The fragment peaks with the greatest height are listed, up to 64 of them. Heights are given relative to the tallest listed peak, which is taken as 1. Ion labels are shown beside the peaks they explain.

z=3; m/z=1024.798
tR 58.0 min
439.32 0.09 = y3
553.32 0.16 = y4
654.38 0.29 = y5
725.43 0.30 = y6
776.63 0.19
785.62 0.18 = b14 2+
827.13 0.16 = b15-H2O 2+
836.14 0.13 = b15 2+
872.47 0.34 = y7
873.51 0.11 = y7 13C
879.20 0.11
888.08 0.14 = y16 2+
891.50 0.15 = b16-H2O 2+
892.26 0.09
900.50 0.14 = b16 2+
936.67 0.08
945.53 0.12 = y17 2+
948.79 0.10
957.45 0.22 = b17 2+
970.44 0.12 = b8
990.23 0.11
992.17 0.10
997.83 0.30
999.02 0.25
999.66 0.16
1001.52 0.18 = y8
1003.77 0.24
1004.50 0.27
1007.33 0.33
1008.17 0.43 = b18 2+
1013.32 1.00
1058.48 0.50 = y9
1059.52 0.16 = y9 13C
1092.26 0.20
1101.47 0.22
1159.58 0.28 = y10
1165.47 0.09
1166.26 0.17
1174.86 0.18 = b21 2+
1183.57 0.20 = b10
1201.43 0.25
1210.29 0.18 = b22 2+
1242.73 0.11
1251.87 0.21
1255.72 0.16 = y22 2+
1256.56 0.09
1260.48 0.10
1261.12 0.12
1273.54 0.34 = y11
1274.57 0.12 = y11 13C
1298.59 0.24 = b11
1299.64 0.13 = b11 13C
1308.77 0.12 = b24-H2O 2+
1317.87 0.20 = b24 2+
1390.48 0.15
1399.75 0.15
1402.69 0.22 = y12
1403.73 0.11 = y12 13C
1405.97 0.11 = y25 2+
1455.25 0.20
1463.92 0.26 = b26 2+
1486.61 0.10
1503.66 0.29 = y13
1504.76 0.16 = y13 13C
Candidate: YVKGDM(+15.99)LM(+15.99)NVDGTLTENTGEFATNYEK
Estimated confidence: confident
Modifications: oxidation on M6 and oxidation on M8 | Elemental formula: C131H202N32O49S2 | Monoisotopic mass: 3071.3740 Da | Explained intensity: 57% | Bond coverage: 17 of 26 | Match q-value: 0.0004 | Protein: Na(+)-translocating NADH-quinone reductase subunit C (nqrC, A0A6I0QNP5) | Observed mass: 3071.372 Da

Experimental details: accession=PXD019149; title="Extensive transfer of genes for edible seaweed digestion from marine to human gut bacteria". Sample organism: Bacteroides thetaiotaomicron. The sample: strain: 3731. Cleaved with trypsin. For these measurements the instrument was LTQ Orbitrap Classic and fragmentation was done by CID. Fragments were measured at unit resolution, so match them within 0.5 m/z.